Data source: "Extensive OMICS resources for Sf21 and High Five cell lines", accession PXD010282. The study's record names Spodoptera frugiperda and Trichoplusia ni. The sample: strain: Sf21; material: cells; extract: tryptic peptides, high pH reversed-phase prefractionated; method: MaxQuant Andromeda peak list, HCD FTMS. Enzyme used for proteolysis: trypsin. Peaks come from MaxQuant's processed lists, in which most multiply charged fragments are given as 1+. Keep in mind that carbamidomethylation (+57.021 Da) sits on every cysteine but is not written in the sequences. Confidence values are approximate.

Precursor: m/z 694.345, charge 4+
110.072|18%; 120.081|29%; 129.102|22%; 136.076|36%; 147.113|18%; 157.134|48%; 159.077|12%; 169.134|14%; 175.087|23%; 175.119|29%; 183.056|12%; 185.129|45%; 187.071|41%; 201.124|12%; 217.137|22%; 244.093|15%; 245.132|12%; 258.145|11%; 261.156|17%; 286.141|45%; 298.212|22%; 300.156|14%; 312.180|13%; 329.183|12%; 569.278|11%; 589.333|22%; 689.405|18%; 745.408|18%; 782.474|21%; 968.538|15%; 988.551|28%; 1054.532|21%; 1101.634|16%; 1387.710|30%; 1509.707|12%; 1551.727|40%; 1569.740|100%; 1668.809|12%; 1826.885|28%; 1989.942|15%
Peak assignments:
| m/z | ion |
|---|---|
| 175.119 | y1 |
| 782.474 | y6 |
| 968.538 | y8 |
| 1569.740 | y13 |
| 1668.809 | y14 |
| 1826.885 | y16 |
| 1989.942 | y17 |
| 185.129 | b2 |
| 298.212 | b3 |
| 1551.727 | y13-H2O |
| 157.134 | a2 |
| 159.077 | internal SA |
| 187.071 | internal DA |
| 217.137 | internal LM-CO |
| 244.093 | internal DQ |
| 245.132 | internal LM |
| 258.145 | internal SAV |
| 136.076 | imm(Y) |
Best match: ALLMLDQYSAVPMEEDADRPTRPR
Probability: 90%
PTMs: none
Intensity explained: 55%
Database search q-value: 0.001
Source protein: Uncharacterized protein LOC126912187 (LOC126912187, A0A9R0E5J9)
Position in protein: 136-159
Organism: Spodoptera frugiperda
Residues the ladder does not order: A1-L2, M4-Q7, S9-A10, P12-D16, A17-D18, R19-P23